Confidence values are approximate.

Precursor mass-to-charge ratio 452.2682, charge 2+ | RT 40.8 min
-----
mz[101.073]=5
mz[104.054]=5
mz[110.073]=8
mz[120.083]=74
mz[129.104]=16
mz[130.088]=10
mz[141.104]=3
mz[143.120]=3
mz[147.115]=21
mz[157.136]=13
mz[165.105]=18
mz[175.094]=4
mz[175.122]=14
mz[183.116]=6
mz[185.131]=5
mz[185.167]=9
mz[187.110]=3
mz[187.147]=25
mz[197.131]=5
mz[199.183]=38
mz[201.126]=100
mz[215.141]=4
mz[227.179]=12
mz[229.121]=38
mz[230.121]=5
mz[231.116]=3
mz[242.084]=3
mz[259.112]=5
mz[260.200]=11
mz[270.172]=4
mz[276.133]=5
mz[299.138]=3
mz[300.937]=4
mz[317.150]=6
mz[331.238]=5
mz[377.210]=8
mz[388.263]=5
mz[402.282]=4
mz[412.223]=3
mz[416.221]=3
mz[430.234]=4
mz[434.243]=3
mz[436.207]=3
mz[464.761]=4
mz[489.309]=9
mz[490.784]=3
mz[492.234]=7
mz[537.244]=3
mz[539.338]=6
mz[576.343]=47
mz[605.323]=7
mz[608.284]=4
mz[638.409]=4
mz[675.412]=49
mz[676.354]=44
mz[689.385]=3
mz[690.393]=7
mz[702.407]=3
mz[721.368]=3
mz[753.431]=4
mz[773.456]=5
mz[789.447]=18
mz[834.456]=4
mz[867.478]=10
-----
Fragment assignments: 201.126 -> a2; 675.412 -> y7; 576.343 -> y6; 229.121 -> b2; 147.115 -> y1; 129.104 -> y1-H2O; 260.200 -> y2; 130.088 -> y1-NH3; 489.309 -> y5; 317.150 -> internal STGA; 331.238 -> y3; 388.263 -> y4
Best hit: DLVSTGALK [99%]
Mods: none
Molecular formula: C39H70N10O14
Theoretical neutral mass: 902.5073 Da
Share of listed intensity explained: 41%
Bonds covered: 7 of 8
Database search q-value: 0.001
Taxon: Leuconostoc gelidum
Probably co-isolated: ILALDTEK/2 at m/z 451.77, with 227.179 -> b2; 377.210 -> y3; 492.234 -> y4; 605.323 -> y5; 789.447 -> y7

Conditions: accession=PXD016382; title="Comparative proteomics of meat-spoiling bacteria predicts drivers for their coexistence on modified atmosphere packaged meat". Sample conditions: material: bacterial cells; medium: meat simulation medium; time: exponential growth phase. The protease here was trypsin. Instrument used: Q Exactive HF-X. Fragmentation used: HCD.